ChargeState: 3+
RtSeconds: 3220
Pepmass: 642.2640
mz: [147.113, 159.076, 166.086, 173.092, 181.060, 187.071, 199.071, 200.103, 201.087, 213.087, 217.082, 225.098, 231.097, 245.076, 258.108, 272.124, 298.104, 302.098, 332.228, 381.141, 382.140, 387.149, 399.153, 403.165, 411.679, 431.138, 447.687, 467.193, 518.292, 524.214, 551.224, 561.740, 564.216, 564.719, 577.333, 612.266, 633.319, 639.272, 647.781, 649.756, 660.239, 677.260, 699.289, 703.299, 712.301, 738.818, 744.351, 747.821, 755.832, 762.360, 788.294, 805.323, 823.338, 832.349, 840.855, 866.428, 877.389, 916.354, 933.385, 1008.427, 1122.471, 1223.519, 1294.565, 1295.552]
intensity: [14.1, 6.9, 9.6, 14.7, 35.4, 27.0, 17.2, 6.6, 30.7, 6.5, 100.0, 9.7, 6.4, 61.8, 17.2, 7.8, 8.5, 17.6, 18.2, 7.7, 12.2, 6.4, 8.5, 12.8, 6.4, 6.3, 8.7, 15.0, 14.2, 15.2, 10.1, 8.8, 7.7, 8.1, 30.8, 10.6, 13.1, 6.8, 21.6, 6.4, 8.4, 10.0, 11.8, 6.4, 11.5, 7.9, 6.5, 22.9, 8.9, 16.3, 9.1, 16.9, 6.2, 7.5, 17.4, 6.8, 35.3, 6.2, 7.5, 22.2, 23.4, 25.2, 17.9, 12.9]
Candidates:
1. DEGQ(+0.98)AEATNMDEDADGKK (98%)
PTMs: deamidation on Q4; Molecular formula: C74H117N21O37S; Precursor mass error: +3.2 ppm; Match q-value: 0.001; Neutral mass: 1923.770 Da
Fragment ions: y1 = 147.113, internal-EG-28 = 159.076, internal-AT = 173.092, internal-EG = 187.071, internal-Q(+0.98)A = 201.087, a2 = 217.082, b2 = 245.076, internal-GQ(+0.98)A = 258.108, internal-AEA = 272.124, b3 = 302.098, y3 = 332.228, internal-EGQ(+0.98)A = 387.149, b4 = 431.138, y5 = 518.292, y10^2+ = 561.740, y11^2+ = 612.266, y6 = 633.319, y12-17^2+ = 639.272, y12^2+ = 647.781, y13-18^2+ = 703.299, y13^2+ = 712.301, y14-18^2+ = 738.818, y7-18 = 744.351, y14^2+ = 747.821, y7 = 762.360, y16^2+ = 840.855, y8 = 877.389, y9 = 1008.427, y10 = 1122.471, y11 = 1223.519, y12 = 1294.565

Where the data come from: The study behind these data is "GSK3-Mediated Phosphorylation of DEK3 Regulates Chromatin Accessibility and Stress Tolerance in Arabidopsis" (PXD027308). Derived from Arabidopsis thaliana. Recorded for this sample: material: seedling nuclei; time: 10 days old; genotype: DEK3 T313A-GFP (phospho-null); treatment: GFP immunoprecipitation; extract: anti-GFP pull-down of cross-linked nuclear extract. The proteins underwent trypsin digestion. Spectra were recorded on Q Exactive using HCD fragmentation.